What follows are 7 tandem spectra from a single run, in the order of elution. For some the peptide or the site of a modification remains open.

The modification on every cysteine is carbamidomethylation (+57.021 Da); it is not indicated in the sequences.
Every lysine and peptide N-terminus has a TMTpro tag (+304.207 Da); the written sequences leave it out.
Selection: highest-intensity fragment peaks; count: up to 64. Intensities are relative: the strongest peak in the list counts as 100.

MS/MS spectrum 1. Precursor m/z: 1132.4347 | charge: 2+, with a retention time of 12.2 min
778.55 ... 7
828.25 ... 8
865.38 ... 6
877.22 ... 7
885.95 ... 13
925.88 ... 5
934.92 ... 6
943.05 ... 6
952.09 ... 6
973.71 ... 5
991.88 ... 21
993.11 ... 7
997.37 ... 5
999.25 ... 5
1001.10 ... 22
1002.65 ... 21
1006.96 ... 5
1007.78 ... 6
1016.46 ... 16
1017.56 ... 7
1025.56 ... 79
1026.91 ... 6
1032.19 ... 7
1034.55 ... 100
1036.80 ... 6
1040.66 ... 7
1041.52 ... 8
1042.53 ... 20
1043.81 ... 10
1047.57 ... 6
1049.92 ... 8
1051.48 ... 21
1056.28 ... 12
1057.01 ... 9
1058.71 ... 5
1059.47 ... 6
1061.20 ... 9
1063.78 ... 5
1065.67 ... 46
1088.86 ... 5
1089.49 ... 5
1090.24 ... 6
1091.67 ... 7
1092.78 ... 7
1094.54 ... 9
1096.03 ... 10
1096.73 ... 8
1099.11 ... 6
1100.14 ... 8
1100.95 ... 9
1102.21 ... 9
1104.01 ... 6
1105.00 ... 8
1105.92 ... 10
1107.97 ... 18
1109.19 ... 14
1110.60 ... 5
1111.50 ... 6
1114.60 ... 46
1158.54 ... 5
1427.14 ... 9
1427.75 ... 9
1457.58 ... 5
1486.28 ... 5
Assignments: 1486.28 (y12) | 778.55 (b5) | 865.38 (b6 +S) | 1002.65 (b7 +H) | 1089.49 (b8 +S) | 1457.58 (b11 +S[Phospho]SN) | 1049.92 (b16 2+) | 1158.54 (b9-H3PO4) | 885.95 (b14-H3PO4 2+) | 1001.10 (b16-H3PO4 2+)
Likeliest peptide: TLSTASHSS[Phospho]SNS[Phospho]EDTEM[Oxidation]
Posterior probability: 25%
Alternatives: TLSTASHSSS[Phospho]NS[Phospho]EDTEM[Oxidation] - 15%; TLSTASHS[Phospho]SSNS[Phospho]EDTEM[Oxidation] - 15%; TLSTASHSS[Phospho]S[Phospho]NSEDTEM[Oxidation] - 15%; something else - 30%
These differ only in where the modification sits.

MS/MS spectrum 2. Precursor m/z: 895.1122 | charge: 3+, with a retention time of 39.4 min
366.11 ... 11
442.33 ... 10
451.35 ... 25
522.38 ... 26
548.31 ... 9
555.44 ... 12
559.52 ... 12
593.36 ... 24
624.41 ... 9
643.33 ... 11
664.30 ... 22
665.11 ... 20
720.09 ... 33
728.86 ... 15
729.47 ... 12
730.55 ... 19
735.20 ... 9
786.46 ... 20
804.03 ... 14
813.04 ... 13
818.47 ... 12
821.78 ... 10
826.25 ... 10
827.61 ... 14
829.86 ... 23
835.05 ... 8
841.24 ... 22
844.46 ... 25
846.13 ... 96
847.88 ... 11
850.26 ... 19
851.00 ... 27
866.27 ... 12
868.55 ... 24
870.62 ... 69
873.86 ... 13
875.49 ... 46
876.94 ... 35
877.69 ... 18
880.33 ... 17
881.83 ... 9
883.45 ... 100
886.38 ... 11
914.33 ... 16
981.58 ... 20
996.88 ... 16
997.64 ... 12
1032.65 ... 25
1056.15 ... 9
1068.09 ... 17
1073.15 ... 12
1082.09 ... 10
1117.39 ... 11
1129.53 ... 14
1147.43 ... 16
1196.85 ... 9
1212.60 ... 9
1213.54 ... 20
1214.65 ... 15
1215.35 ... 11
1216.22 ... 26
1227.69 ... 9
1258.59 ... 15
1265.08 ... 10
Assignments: 451.35 (y1 +K) | 522.38 (y2 +A) | 593.36 (y3 +A) | 730.55 (y4 +H) | 844.46 (y5 +N) | 559.52 (y8 2+ +SSV) | 664.30 (y10 2+ +PL) | 728.86 (y11 2+ +E) | 786.46 (y12 2+ +D) | 981.58 (y16 2+) | 442.33 (b1 +H) | 555.44 (b2 +L) | 1227.69 (b8) | 827.61 (b12 2+) | 870.62 (b13 2+ +S) | 720.09 (y11-H2O 2+) | 624.41 (b3-H3PO4) | 1129.53 (b8-H3PO4) | 1258.59 (b9-H3PO4) | 1032.65 (b17-H3PO4 2+) | 1068.09 (b18-H3PO4 2+)
Likeliest peptide: HLS[Phospho]STSDDEPLSSVNHAAK
Posterior probability: 50%
Alternatives: HLSSTS[Phospho]DDEPLSSVNHAAK - 20%; HLSS[Phospho]TSDDEPLSSVNHAAK - 15%; HLSST[Phospho]SDDEPLSSVNHAAK - 10%
These differ only in where the modification sits.
Protein's organism: Mus musculus

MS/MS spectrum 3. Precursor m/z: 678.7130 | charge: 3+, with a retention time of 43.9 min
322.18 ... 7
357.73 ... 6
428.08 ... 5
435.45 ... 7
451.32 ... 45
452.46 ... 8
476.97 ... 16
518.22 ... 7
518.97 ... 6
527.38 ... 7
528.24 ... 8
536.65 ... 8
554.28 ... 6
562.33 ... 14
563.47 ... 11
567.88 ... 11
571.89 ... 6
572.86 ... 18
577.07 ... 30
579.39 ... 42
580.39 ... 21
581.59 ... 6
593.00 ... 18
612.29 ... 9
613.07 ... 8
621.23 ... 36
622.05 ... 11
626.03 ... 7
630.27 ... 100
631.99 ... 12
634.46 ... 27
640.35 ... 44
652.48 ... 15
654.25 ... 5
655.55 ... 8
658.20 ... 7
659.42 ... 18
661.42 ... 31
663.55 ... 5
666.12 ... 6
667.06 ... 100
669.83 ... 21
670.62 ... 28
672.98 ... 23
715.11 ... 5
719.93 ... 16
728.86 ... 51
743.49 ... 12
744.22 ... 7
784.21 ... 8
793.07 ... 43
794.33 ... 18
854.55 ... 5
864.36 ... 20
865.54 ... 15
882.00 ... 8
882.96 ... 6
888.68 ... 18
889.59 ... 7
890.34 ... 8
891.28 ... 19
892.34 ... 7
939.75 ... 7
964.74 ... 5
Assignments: 451.32 (y1 +K) | 579.39 (y2 +Q) | 864.36 (y5 +ADV) | 621.23 (b9 2+) | 728.86 (b11 2+ +DV) | 562.33 (y2-NH3) | 322.18 (b3-H3PO4 2+) | 794.33 (b4-H2O) | 357.73 (b4-H3PO4 2+) | 630.27 (b10-H3PO4 2+) | 669.83 (b10-H2O 2+) | 743.49 (b12-H3PO4 2+) | 536.65 (b7 2+ or b8-H3PO4 2+) | 612.29 (y9 2+ or b9-H2O 2+) | 672.98 (precursor-H2O 3+) | 452.46 (y1 isotope) | 580.39 (y2 isotope)
Likeliest peptide: RLS[Phospho]AGTTVADVQK
Posterior probability: 75%
Alternatives: RLSAGTT[Phospho]VADVQK - 15%
These differ only in where the modification sits.
Protein's organism: Mus musculus

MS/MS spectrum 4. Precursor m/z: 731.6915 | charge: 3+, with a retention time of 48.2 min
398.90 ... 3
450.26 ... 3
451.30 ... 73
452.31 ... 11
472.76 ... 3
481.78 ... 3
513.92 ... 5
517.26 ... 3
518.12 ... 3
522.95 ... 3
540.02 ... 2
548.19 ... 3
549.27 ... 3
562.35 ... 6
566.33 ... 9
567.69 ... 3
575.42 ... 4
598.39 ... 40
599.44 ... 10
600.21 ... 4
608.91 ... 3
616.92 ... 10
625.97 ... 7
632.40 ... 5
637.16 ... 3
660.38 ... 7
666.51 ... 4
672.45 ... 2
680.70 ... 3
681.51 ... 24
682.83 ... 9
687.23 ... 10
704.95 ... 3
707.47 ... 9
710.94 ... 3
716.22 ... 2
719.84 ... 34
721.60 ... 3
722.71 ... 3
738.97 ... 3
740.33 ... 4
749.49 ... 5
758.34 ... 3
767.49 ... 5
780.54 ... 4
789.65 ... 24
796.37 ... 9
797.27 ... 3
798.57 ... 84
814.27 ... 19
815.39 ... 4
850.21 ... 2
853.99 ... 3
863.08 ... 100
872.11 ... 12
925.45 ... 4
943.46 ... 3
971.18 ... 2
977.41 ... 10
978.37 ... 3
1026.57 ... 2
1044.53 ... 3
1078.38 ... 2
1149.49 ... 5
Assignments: 451.30 (y1 +K) | 598.39 (y2 +F) | 943.46 (y5 +EDT) | 1044.53 (y6 +T) | 608.91 (y8 2+ +TA) | 767.49 (y11 2+ +PGY) | 660.38 (b3 +SST[Phospho]) | 814.27 (b5 +PG) | 977.41 (b6 +Y) | 1078.38 (b7 +T) | 1149.49 (b8 +A) | 798.57 (b12 2+) | 872.11 (b13 2+ +F) | 925.45 (y5-H2O) | 1026.57 (y6-H2O) | 562.35 (b3-H3PO4) | 796.37 (b5-H2O) | 566.33 (b8-H2O 2+) | 616.92 (b9-H2O 2+) | 863.08 (b13-H2O 2+) | 681.51 (b10-H2O 2+ or y9-H2O 2+) | 452.31 (y1 isotope) | 599.44 (y2 isotope) | 797.27 (b5-H2O isotope) | 815.39 (b5 isotope) | 978.37 (b6 isotope)
Likeliest peptide: SST[Phospho]PGYTATEDTFK
Posterior probability: 40%
Alternatives: SS[Phospho]TPGYTATEDTFK - 35%; S[Phospho]STPGYTATEDTFK - 20%
These differ only in where the modification sits.
Protein's organism: Mus musculus

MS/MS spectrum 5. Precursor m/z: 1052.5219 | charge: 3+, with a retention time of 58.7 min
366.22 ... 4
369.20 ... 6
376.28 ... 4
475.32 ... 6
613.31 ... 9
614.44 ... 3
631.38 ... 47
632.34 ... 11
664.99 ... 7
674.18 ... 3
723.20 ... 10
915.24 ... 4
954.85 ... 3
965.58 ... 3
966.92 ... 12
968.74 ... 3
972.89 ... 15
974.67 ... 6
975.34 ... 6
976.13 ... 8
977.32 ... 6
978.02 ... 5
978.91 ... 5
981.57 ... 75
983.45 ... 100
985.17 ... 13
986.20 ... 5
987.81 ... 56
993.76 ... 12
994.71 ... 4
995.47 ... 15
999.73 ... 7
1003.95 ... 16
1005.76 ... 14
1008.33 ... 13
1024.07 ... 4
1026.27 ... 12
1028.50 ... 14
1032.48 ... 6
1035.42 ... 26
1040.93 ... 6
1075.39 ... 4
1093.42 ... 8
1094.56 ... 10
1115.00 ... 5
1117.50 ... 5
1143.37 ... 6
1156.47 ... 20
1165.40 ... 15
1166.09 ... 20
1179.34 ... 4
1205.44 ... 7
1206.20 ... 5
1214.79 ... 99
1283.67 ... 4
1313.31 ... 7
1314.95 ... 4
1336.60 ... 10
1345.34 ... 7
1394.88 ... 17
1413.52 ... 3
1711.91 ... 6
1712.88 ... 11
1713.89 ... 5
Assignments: 369.20 (y3 +PPR) | 376.28 (b1 +A) | 475.32 (b2 +V) | 981.57 (b17 2+) | 965.58 (y19-H2O 2+) | 631.38 (b4-H2O) | 1093.42 (b8-H2O) | 976.13 (b18-H3PO4 2+) | 1345.34 (b25-H3PO4 2+) | 972.89 (b17-H2O 2+ or b17-NH3 2+) | 1336.60 (a10 or b24-NH3 2+) | 632.34 (b4-H2O isotope)
Likeliest peptide: AVSSPPTS[Phospho]PRPGSAATISSSAS[Phospho]NIVPPR
Posterior probability: 10%
Alternatives: AVSS[Phospho]PPTS[Phospho]PRPGSAATISSSASNIVPPR - 10%; AVSS[Phospho]PPTSPRPGSAATISSSAS[Phospho]NIVPPR - 5%; AVSSPPTS[Phospho]PRPGSAATISSS[Phospho]ASNIVPPR - 5%; something else - 70%
These differ only in where the modification sits.

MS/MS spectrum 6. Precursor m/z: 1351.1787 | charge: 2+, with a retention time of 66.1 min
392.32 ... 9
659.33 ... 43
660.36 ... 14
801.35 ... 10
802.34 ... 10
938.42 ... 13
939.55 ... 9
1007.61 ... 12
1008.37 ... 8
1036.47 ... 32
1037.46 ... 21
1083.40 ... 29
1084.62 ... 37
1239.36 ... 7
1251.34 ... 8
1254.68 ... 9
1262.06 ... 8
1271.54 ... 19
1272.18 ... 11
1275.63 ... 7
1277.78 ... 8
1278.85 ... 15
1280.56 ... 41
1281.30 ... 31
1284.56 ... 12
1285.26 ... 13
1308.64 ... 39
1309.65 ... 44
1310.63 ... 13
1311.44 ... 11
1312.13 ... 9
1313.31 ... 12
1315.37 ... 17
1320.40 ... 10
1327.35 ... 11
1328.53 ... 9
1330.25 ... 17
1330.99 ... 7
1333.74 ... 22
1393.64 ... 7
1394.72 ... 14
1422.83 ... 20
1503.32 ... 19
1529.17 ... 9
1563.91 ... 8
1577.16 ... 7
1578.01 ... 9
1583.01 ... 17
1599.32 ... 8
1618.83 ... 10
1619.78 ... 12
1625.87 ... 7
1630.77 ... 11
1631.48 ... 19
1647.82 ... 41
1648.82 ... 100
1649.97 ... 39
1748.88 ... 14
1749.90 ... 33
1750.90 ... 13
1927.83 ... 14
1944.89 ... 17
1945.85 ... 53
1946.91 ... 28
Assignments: 801.35 (y7) | 1083.40 (y10 +PNA) | 1308.64 (y12 +PQ) | 1647.82 (y15 +PEL) | 1748.88 (y16 +T) | 1944.89 (y18 +PV) | 392.32 (b1 +S) | 1280.56 (b9) | 1393.64 (b10 +L) | 1618.83 (b12 +PQ) | 1630.77 (y15-NH3) | 1007.61 (y19-H3PO4 2+) | 659.33 (b4-H3PO4) | 1036.47 (b7-H2O) | 660.36 (b4-H3PO4 isotope) | 1037.46 (b7-H2O isotope) | 1619.78 (b12 isotope)
Likeliest peptide: SPTS[Phospho]PVTPELPQPNAPTEVEAR
Posterior probability: 75%
Alternatives: S[Phospho]PTSPVTPELPQPNAPTEVEAR - 5%; SPT[Phospho]SPVTPELPQPNAPTEVEAR - 5%
These differ only in where the modification sits.
Protein's organism: Mus musculus

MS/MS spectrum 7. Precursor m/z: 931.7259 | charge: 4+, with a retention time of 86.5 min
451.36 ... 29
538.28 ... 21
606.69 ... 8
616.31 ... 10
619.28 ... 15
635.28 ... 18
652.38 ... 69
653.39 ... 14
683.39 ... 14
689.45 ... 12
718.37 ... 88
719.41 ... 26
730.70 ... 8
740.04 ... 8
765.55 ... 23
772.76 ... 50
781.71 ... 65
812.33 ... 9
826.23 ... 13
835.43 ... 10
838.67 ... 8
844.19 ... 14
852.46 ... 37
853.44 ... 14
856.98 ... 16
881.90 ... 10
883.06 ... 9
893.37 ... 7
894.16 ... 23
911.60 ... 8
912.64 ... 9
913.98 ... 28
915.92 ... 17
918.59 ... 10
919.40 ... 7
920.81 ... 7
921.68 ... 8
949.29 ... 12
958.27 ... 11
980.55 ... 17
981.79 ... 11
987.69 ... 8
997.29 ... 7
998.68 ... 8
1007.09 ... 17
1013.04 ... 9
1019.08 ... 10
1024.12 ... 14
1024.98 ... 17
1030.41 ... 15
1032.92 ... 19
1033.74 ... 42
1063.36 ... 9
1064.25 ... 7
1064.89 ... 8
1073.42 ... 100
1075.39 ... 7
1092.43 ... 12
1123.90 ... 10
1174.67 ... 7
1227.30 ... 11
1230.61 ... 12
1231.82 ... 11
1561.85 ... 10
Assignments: 451.36 (y1 +K) | 538.28 (y2 +S) | 652.38 (y3 +N) | 765.55 (y4 +I) | 852.46 (y5 +S) | 856.98 (y14 2+) | 1032.92 (y18 2+) | 1123.90 (y19 2+ +T[Phospho]) | 619.28 (b3 +QSV) | 718.37 (b4 +V) | 1230.61 (b9) | 689.45 (b10 2+ +M[Oxidation]) | 740.04 (b11 2+ +T) | 635.28 (y3-NH3) | 835.43 (y5-NH3) | 1024.12 (y18-H2O 2+) | 1561.85 (b12-H3PO4) | 913.98 (b15-H3PO4 2+) | 997.29 (b16-H2O 2+) | 653.39 (y3 isotope) | 719.41 (b4 isotope) | 853.44 (y5 isotope)
Likeliest peptide: QSVVPSQSLM[Oxidation]TT[Phospho]PPASPQSFGSGSLSINSK
Posterior probability: 40%
Alternatives: QSVVPSQSLM[Oxidation]TTPPAS[Phospho]PQSFGSGSLSINSK - 30%; QSVVPSQSLM[Oxidation]T[Phospho]TPPASPQSFGSGSLSINSK - 5%; something else - 25%
These differ only in where the modification sits.

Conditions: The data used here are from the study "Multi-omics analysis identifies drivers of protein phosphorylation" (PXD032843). The origin of the sample is Mus musculus. The digest was prepared with trypsin. Ions fragmented via CID. Low-resolution MS/MS; allow 0.5 m/z on fragment masses.